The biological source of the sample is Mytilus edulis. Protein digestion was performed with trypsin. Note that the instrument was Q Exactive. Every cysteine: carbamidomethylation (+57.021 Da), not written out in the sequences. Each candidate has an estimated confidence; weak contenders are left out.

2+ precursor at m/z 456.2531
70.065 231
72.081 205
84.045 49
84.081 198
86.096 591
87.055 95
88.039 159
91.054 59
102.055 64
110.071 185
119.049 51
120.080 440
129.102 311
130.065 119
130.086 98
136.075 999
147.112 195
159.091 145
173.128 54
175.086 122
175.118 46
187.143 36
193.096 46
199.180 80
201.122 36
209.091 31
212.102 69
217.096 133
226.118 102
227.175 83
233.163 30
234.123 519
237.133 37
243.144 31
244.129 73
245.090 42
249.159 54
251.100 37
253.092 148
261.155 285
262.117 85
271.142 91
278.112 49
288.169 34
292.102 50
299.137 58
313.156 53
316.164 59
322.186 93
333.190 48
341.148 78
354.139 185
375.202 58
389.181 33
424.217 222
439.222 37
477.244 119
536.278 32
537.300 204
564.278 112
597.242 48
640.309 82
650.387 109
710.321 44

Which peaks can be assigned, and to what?
147.112 is y1, 261.155 is y2, 424.217 is y3, 537.300 is y4, 650.387 is y5, 262.117 is b2, 375.202 is b3, 129.102 is y1-H2O, 130.086 is y1-NH3, 243.144 is y2-H2O, 244.129 is y2-NH3, 245.090 is b2-NH3, 87.055 is a1, 234.123 is a2, 199.180 is int LI-CO, 227.175 is int LI, 278.112 is int YN, 84.081 is Imm-K-NH3, 86.096 is Imm-L/I, 120.080 is Imm-F, 136.075 is Imm-Y

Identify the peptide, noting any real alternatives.
NFLIYNK [99%]

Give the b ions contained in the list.
b2 and b3.

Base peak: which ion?
Identity of m/z 136.075: Imm-Y - the immonium ion of tyrosine.

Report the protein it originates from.
Uncharacterized protein (MEDL_61261, A0A8S3UU30), residues 4 to 10; number of other genes with the same peptide: 1.

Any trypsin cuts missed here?
No missed cleavages.